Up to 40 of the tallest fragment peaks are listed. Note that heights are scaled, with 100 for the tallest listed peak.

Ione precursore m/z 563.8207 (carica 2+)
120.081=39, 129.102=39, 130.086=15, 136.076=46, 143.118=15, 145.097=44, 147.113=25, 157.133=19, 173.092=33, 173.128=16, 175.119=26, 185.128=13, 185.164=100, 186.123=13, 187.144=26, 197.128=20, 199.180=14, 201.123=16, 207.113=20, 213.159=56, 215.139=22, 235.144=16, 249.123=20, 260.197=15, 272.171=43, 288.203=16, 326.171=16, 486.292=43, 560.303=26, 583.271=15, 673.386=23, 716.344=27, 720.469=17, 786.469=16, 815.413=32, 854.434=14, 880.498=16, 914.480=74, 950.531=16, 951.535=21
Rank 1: VIVVDDPELK - confident
Mass error: -1.1 ppm
Matched intensity: 39%
Stretches of unproven order: V1-I2, P7-E8
Peak labels: [(147.11, "y_1 +K"), (260.20, "y_2 +L"), (486.29, "y_4 +PE"), (716.34, "y_6 +DD"), (815.41, "y_7 +V"), (914.48, "y_8 +V"), (213.16, "b_2 +VI"), (129.10, "y_1-H2O"), (130.09, "y_1-NH3"), (185.16, "a_2")]

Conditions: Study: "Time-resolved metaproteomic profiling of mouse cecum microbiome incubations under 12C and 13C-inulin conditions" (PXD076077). The protease used was trypsin. MS instrument: Orbitrap Fusion | fragmentation: HCD.